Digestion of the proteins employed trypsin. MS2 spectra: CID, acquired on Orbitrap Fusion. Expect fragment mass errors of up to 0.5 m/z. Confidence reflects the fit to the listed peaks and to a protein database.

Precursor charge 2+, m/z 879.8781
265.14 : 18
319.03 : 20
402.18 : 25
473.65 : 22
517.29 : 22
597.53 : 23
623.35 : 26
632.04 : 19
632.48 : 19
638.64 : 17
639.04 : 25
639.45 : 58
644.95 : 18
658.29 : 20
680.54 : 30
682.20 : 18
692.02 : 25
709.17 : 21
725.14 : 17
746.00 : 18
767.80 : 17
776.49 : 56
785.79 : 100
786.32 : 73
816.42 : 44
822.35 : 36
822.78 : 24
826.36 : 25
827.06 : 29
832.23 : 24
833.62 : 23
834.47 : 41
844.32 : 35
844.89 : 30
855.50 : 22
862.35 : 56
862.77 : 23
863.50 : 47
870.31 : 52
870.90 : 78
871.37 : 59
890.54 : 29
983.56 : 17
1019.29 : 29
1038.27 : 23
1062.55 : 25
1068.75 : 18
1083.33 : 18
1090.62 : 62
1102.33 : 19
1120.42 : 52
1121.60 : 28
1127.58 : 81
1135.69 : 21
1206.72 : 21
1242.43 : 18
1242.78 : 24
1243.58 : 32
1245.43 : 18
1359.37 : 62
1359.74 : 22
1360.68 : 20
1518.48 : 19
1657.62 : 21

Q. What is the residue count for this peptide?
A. 20 residues in total.

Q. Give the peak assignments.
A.
  785.79 y18++
  1127.58 b14
  870.90 precursor-H2O++
  1359.37 y15
  1090.62 y12
  776.49 y8
  680.54 y15++
  1242.78 b15
  833.62 y9
  517.29 y5
  709.17 y16++
  632.04 y14++
  632.48 y6
  983.56 b12

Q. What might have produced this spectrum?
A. {"MGPGGPGDAGEGSGDGAEIK": "confident, 98%"}

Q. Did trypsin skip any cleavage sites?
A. There are none.

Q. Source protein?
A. HTH myb-type domain-containing protein (AB1Y20_016908, A0AB34IDE8), residues 270 to 289.

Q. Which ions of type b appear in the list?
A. b12, b14 and b15.

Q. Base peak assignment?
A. At m/z 785.79 the ion is y18++, which denotes the last 18 residues (PGGPGDAGEGSGDGAEIK), charge 2+.